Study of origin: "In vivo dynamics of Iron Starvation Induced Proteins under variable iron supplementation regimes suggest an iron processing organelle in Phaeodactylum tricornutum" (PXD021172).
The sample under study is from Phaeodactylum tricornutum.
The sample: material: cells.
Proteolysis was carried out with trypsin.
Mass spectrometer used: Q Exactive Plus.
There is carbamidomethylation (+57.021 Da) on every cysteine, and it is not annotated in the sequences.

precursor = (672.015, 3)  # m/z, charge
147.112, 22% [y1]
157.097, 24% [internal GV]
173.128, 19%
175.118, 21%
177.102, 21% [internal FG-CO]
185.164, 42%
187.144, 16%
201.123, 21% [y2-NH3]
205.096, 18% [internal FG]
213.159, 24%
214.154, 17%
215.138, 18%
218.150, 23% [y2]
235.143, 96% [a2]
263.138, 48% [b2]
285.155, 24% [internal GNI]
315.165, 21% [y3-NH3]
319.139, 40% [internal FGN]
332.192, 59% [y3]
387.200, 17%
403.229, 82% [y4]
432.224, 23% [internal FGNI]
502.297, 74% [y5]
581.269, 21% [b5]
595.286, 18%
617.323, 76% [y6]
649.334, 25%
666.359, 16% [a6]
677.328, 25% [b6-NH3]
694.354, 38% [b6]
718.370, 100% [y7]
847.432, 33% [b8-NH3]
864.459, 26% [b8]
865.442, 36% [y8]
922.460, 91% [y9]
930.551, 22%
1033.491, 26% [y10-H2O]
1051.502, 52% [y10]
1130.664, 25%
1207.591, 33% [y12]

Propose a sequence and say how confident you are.
VYFGNILGVEGFTDVANAK [99%]

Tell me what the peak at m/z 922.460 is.
What appears at m/z 922.460 is y9, namely the last 9 residues (GFTDVANAK), charge 1+.